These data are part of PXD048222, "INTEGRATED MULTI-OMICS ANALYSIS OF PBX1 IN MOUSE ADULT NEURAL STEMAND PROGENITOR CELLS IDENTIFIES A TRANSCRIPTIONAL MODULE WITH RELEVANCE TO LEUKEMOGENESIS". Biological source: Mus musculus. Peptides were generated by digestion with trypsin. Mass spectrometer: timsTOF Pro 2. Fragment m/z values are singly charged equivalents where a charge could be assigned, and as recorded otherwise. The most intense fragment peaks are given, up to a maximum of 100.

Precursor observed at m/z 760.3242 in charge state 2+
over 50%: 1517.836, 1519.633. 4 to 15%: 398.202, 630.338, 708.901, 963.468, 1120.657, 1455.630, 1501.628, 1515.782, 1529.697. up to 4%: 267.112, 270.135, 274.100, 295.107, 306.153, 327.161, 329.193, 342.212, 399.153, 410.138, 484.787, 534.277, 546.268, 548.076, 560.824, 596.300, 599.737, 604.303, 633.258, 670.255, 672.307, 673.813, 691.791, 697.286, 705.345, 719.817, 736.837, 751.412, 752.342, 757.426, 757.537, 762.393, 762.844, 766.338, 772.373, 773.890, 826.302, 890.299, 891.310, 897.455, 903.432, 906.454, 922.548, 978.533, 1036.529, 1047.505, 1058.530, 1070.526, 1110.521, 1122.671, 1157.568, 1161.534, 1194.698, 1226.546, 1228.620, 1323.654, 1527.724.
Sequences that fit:
- M[+15.9949]FDM[+15.9949]GFEPQVMR (fairly high)
Modifications: oxidation on M1 and oxidation on M4
Elemental formula: C65H98N16O20S3
Calculated monoisotopic mass: 1518.6305 Da
Bonds covered: 5 of 11
Organism: Mus musculus
Neutral mass: 1518.634 Da
Order not shown by the fragments: M1-F2, F6-E7, P8-R12
Peak annotations: y5 630.338, y7 +FE 906.454, y8 +G 963.468, y9 +M[+15.9949] 1110.521, b2 +M[+15.9949]F 295.107, b3 +D 410.138, b7 890.299, y10-CH4SO 1161.534, b7-CH4SO 826.302, a2 267.112, precursor 1519.633, b7 isotope 891.310